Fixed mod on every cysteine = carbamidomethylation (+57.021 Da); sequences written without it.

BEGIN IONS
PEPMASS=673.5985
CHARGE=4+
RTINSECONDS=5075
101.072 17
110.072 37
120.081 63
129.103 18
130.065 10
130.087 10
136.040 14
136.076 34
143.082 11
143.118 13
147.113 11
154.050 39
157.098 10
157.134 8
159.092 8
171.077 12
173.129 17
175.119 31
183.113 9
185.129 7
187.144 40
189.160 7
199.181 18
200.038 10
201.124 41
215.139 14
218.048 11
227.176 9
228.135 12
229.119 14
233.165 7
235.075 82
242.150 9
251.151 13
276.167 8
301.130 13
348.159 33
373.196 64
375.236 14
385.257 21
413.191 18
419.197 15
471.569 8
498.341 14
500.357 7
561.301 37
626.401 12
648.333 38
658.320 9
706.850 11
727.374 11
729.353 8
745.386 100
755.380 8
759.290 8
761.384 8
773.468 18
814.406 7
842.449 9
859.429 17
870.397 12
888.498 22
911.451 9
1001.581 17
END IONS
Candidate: SM[Oxidation]IASTAITVHYLDLSLNPSGEVTR
Certainty: probable
Modifications: oxidation on M2 | Elemental formula: C116H191N31O40S | Monoisotopic mass: 2690.3585 Da | Bond coverage: 10 of 24 | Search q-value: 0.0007 | Protein's organism: Homo sapiens | Observed mass: 2690.365 Da | Order not fixed by the main ion series: S1-M2, S5-L17, G21-E22
Fragment assignments:
175.119: y1
276.167: y2
375.236: y3
561.301: y5
648.333: y6
745.386: y7
373.196: y7++
859.429: y8
235.075: b2
348.159: b3
419.197: b4
727.374: y7-H2O
171.077: b2-CH4SO
157.134: internal-IA-CO
173.129: internal-TV-CO
183.113: internal-TV-H2O
185.129: internal-IA
187.144: internal-IT-CO
201.124: internal-TV
215.139: internal-IT
228.135: internal-LN
229.119: internal-LD
301.130: internal-HY
110.072: imm. H
136.076: imm. Y

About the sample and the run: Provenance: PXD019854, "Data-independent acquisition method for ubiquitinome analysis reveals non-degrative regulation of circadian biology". The specimen is from Homo sapiens. Lysis in SDC buffer, reduction/alkylation, trypsin/LysC digestion; basic reversed-phase fractionation into 96 fractions concatenated into pools; K-ε-GG antibody diGly enrichment; nanoLC (50 cm C18) on Q Exactive HF-X, DDA Top12 HCD for library. The sample: strain: U2OS; material: cells; treatment: MG132 (proteasome inhibitor); dose: 10 µM; time: 4 h; medium: DMEM with 10% fetal bovine serum; extract: diGly (K-ε-GG) antibody enrichment; fraction: pool P2. Digestion was done with trypsin. Fragmentation used: HCD.